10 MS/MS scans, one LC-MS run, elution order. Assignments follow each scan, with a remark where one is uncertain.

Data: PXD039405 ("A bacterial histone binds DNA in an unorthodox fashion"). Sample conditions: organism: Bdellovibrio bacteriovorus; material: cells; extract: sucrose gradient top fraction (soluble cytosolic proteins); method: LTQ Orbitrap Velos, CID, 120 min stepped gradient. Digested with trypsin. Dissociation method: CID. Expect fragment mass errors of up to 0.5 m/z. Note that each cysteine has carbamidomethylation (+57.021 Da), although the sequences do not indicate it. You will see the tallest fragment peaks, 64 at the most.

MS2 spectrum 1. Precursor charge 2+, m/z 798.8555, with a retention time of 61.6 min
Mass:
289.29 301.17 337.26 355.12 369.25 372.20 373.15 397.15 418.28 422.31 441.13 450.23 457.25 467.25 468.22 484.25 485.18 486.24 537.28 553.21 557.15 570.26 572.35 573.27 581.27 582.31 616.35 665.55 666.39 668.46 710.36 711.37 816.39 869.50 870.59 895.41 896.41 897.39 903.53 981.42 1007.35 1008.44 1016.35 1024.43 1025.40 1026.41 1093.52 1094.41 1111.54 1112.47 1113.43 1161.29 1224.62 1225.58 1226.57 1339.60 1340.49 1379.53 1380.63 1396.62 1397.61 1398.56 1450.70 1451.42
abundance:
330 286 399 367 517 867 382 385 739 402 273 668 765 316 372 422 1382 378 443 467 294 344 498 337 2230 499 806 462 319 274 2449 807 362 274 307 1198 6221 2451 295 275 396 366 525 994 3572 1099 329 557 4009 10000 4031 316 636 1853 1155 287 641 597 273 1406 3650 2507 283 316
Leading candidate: AQGDISEN[Deamidated]AEYEAAK
Confidence in the match: probable, 95%
Identified fragments: 289.29 = y3, 355.12 = b4-17, 372.20 = b4, 418.28 = y4, 457.25 = a5, 467.25 = b5-18, 468.22 = b5-17, 485.18 = b5, 486.24 = b5 isotope, 572.35 = b6, 581.27 = y5, 582.31 = y5 isotope, 710.36 = y6, 711.37 = y6 isotope, 816.39 = b8, 869.50 = b9-18, 896.41 = y8, 897.39 = y8 isotope, 1007.35 = y9-18, 1016.35 = b10, 1025.40 = y9, 1026.41 = y9 isotope, 1094.41 = y10-18, 1112.47 = y10, 1113.43 = y10 isotope, 1225.58 = y11, 1226.57 = y11 isotope, 1340.49 = y12, 1379.53 = b13, 1397.61 = y13, 1398.56 = y13 isotope, 1450.70 = b14

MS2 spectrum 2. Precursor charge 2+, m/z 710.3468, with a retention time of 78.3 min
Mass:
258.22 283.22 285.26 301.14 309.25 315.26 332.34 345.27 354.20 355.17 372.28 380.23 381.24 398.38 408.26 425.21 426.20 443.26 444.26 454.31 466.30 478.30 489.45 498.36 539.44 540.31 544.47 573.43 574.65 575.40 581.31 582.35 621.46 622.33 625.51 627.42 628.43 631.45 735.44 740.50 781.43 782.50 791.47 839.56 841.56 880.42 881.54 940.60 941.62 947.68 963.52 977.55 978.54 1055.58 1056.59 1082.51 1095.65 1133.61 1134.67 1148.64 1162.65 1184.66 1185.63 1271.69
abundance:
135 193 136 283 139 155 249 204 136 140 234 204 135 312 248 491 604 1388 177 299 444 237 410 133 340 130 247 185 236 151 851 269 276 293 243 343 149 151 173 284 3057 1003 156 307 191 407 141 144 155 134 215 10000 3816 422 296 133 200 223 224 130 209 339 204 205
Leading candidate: AAN[Deamidated]GQPVSLDQYR
Confidence in the match: probable, 95%
Identified fragments: 425.21 = b5-18, 426.20 = b5-17, 443.26 = b5, 444.26 = b5 isotope, 466.30 = y3, 489.45 = y8^2+, 581.31 = y4, 582.35 = y4 isotope, 621.46 = b7-18, 622.33 = b7-17, 781.43 = y6, 782.50 = y6 isotope, 839.56 = b9, 880.42 = y7, 881.54 = y7 isotope, 977.55 = y8, 978.54 = y8 isotope, 1082.51 = b11, 1162.65 = y10

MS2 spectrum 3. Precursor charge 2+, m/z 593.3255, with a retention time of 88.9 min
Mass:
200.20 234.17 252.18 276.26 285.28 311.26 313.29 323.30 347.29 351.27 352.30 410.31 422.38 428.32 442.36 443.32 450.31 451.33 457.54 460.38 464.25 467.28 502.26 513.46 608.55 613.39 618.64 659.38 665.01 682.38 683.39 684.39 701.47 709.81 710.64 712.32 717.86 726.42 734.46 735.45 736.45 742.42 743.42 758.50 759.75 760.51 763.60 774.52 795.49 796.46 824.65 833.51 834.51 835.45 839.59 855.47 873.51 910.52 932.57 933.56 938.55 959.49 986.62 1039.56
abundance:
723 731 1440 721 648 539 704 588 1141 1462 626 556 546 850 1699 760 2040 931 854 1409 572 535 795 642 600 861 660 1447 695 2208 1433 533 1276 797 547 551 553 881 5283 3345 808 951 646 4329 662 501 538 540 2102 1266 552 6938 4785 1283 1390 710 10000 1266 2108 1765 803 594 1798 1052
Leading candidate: GAALN[Deamidated]GIQIAEK
Confidence in the match: secure, 99%
Identified fragments: 200.20 = b3, 276.26 = y2, 285.28 = a4, 313.29 = b4, 347.29 = y3, 351.27 = y6^2+, 410.31 = b5-18, 428.32 = b5, 442.36 = y4-18, 460.38 = y4, 467.28 = b6-18, 701.47 = y6, 726.42 = b8, 758.50 = y7, 839.59 = b9, 855.47 = y8-18, 873.51 = y8, 910.52 = b10, 986.62 = y9, 1039.56 = b11

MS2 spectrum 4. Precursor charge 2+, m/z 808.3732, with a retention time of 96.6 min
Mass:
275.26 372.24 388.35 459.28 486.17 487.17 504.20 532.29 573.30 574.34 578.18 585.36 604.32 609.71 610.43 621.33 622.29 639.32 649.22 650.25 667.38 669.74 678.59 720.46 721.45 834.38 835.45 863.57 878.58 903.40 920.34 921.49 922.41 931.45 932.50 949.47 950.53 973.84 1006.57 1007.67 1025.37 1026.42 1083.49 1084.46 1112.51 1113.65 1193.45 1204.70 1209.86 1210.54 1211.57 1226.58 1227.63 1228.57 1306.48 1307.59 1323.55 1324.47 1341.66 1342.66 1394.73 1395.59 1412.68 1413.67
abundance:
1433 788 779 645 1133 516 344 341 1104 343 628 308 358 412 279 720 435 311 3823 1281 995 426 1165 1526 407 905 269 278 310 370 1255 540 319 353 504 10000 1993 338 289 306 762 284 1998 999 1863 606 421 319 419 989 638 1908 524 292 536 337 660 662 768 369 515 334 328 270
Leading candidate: ELM[Oxidation]NYN[Deamidated]NFNAIAGK
Confidence in the match: uncertain, 60%
Next best: ELM[Oxidation]NYNN[Deamidated]FNAIAGK, outside chance, 35%
Same sequence; the site is what is uncertain.
Identified fragments (best match): 275.26 = y3, 372.24 = b3-18, 388.35 = y4, 459.28 = y5, 486.17 = b4-18, 504.20 = b4, 573.30 = y6, 574.34 = y6 isotope, 639.32 = a5, 649.22 = b5-18, 667.38 = b5, 720.46 = y7, 721.45 = y7 isotope, 834.38 = y8, 835.45 = y8 isotope, 931.45 = y9-18, 932.50 = y9-17, 949.47 = y9, 950.53 = y9 isotope, 1025.37 = b8-18, 1112.51 = y10, 1113.65 = y10 isotope, 1210.54 = b10-18, 1226.58 = y11, 1227.63 = y11 isotope, 1323.55 = b11-18, 1324.47 = b11-17, 1341.66 = b11, 1342.66 = b11 isotope, 1394.73 = b12-18, 1412.68 = b12, 1413.67 = b12 isotope

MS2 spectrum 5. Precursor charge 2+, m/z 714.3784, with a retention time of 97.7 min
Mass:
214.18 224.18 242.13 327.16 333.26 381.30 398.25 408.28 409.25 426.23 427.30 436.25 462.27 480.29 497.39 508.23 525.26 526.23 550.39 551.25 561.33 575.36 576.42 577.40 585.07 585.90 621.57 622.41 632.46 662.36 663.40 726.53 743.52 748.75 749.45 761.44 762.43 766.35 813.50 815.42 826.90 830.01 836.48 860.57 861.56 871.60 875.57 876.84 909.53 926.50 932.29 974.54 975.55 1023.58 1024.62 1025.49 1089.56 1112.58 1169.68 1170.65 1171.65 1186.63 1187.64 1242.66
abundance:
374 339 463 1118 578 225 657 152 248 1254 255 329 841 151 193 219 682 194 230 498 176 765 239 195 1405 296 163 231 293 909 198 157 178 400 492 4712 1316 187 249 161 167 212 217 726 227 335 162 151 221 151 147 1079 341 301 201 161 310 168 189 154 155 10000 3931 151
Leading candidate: QIPNN[Deamidated]VVSLESAR
Confidence in the match: uncertain, 50%
Next best: QIPN[Deamidated]NVVSLESAR, uncertain, 50%
Same sequence; the site is what is uncertain.
Identified fragments (best match): 214.18 = a2, 224.18 = b2-18, 242.13 = b2, 333.26 = y3, 381.30 = y7^2+, 436.25 = b4-17, 462.27 = y4, 550.39 = b5-18, 551.25 = b5-17, 575.36 = y5, 576.42 = y5 isotope, 585.07 = y11-18^2+, 662.36 = y6, 663.40 = y6 isotope, 749.45 = b7-17, 761.44 = y7, 762.43 = y7 isotope, 836.48 = b8-17, 860.57 = y8, 861.56 = y8 isotope, 1089.56 = y10, 1186.63 = y11, 1187.64 = y11 isotope

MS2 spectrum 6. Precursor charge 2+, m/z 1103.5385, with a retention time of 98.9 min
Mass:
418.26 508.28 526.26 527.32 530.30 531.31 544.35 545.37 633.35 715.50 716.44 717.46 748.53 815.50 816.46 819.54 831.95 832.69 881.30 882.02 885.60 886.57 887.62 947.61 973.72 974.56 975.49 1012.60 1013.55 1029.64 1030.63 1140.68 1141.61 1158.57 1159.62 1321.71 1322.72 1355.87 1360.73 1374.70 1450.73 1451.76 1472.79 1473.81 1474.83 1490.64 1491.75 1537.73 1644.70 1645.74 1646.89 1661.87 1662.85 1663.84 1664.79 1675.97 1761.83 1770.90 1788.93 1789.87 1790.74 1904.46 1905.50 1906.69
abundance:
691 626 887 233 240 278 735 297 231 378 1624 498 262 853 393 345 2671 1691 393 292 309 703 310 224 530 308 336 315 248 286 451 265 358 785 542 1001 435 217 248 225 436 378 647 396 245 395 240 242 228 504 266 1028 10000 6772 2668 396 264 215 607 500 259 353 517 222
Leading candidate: LETTVPDEYQGSAVGQIN[Deamidated]QR
Confidence in the match: favoured, 70%
Next best: LETTVPDEYQGSAVGQINQ[Deamidated]R, outside chance, 25%
Same sequence; the site is what is uncertain.
Identified fragments (best match): 418.26 = y3, 526.26 = b5-18, 531.31 = y4, 544.35 = b5, 545.37 = b5 isotope, 716.44 = y6, 717.46 = y6 isotope, 815.50 = y7, 816.46 = y7 isotope, 831.95 = y15^2+, 885.60 = b8, 886.57 = y8, 887.62 = y8 isotope, 1012.60 = y10-18, 1030.63 = y10, 1140.68 = y11-18, 1141.61 = y11-17, 1321.71 = y12, 1322.72 = y12 isotope, 1374.70 = b13-17, 1450.73 = y13, 1451.76 = y13 isotope, 1472.79 = b14-18, 1490.64 = b14, 1491.75 = b14 isotope, 1645.74 = y15-17, 1646.89 = y15-17 isotope, 1662.85 = y15, 1663.84 = y15 isotope, 1675.97 = b16, 1761.83 = y16, 1770.90 = b17-18, 1788.93 = b17, 1789.87 = b17 isotope

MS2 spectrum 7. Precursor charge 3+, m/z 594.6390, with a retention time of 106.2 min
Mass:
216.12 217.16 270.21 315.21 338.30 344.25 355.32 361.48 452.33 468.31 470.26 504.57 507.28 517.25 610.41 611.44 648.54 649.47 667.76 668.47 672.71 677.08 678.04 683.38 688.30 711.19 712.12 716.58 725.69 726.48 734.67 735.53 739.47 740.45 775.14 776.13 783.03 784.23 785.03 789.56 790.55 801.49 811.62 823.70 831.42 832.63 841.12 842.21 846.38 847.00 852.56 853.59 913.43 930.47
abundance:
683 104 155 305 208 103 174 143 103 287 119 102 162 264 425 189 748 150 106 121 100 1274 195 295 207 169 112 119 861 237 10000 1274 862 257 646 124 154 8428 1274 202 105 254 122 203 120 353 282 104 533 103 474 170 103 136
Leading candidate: TNVN[Deamidated]GTENVLEAAIHAK
Confidence in the match: probable, 90%
Next best: TNVNGTEN[Deamidated]VLEAAIHAK, outside chance, 5%
Same sequence; the site is what is uncertain.
Identified fragments (best match): 216.12 = b2, 315.21 = b3, 338.30 = y3-17, 468.31 = y4, 610.41 = y6, 611.44 = y6 isotope, 648.54 = y12^2+, 677.08 = y13^2+, 725.69 = y14-18^2+, 734.67 = y14^2+, 739.47 = y7, 740.45 = y7 isotope, 775.14 = y15-18^2+, 784.23 = y15^2+, 841.12 = y16^2+, 852.56 = y8, 853.59 = y8 isotope

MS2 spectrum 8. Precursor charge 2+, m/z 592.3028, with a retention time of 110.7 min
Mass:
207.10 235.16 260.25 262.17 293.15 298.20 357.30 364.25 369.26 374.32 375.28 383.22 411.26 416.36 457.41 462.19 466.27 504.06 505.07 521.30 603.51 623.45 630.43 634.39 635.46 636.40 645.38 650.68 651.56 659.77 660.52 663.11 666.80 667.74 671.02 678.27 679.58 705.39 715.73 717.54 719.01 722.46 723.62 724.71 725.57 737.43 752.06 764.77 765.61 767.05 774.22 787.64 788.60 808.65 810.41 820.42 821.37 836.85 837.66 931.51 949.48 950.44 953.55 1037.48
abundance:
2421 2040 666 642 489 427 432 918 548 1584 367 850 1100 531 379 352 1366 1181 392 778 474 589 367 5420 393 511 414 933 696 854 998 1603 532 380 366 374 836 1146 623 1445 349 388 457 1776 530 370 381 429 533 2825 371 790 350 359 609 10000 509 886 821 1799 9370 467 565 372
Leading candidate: AYEN[Deamidated]ALFNLK
Confidence in the match: secure, 99%
Identified fragments: 207.10 = a2, 235.16 = b2, 260.25 = y2, 357.30 = y3-17, 364.25 = b3, 374.32 = y3, 375.28 = y3 isotope, 462.19 = b4-17, 466.27 = y8-18^2+, 521.30 = y4, 634.39 = y5, 635.46 = y5 isotope, 645.38 = b6-18, 705.39 = y6, 810.41 = b7, 820.42 = y7, 821.37 = y7 isotope, 931.51 = y8-18, 949.48 = y8, 950.44 = y8 isotope, 1037.48 = b9

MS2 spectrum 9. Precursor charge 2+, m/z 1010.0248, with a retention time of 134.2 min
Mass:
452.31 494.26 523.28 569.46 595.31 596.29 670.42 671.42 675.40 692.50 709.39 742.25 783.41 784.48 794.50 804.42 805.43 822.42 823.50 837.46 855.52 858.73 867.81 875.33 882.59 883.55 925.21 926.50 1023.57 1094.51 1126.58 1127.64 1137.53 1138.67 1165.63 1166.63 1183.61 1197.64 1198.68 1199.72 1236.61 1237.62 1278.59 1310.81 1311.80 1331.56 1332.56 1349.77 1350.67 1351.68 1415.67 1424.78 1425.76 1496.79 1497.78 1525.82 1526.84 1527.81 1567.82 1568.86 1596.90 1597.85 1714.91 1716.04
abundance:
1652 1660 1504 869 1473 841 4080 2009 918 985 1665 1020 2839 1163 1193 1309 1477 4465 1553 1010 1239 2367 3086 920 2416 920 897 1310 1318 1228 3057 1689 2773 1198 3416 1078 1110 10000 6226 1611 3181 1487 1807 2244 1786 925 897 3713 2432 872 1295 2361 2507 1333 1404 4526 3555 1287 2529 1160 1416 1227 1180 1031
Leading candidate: LGDHATNIAEDVIFAFTGK
Confidence in the match: probable, 90%
Identified fragments: 452.31 = y4, 494.26 = b5, 523.28 = y5, 569.46 = b11^2+, 595.31 = b6, 670.42 = y6, 671.42 = y6 isotope, 675.40 = b13^2+, 709.39 = b7, 783.41 = y7, 784.48 = y7 isotope, 794.50 = a8, 804.42 = b8-18, 805.43 = b8-17, 822.42 = b8, 823.50 = b8 isotope, 867.81 = y16^2+, 882.59 = y8, 883.55 = y8 isotope, 925.21 = y17^2+, 1126.58 = y10, 1127.64 = y10 isotope, 1137.53 = b11, 1138.67 = b11 isotope, 1197.64 = y11, 1198.68 = y11 isotope, 1236.61 = b12, 1237.62 = b12 isotope, 1310.81 = y12, 1311.80 = y12 isotope, 1349.77 = b13, 1350.67 = b13 isotope, 1424.78 = y13, 1425.76 = y13 isotope, 1496.79 = b14, 1497.78 = b14 isotope, 1525.82 = y14, 1526.84 = y14 isotope, 1567.82 = b15, 1568.86 = b15 isotope, 1596.90 = y15, 1597.85 = y15 isotope, 1714.91 = b16, 1716.04 = b16 isotope

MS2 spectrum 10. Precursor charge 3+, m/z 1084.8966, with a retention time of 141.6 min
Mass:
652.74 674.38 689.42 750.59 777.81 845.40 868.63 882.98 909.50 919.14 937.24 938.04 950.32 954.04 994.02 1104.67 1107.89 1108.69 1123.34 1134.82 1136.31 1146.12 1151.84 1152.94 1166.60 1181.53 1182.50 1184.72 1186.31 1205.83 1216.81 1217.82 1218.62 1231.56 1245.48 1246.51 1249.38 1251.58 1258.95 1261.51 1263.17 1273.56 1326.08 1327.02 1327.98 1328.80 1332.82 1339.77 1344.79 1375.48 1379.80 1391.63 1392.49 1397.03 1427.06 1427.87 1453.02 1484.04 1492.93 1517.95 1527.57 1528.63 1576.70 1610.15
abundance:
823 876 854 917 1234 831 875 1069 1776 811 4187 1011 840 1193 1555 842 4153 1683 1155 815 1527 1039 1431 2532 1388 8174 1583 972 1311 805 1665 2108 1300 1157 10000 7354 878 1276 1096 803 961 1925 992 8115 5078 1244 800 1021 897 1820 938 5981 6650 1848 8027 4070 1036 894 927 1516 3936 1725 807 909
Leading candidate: VVSLAEYGAFVELGEGIEGLIHVSEMSWTK with an M+2 precursor
Confidence in the match: probable, 90%
Identified fragments: 937.24 = y17^2+, 1104.67 = y9, 1107.89 = y20^2+, 1181.53 = y21^2+, 1216.81 = y22^2+, 1245.48 = y23^2+, 1327.02 = y24^2+, 1391.63 = y25^2+, 1427.06 = y26^2+, 1576.70 = y29^2+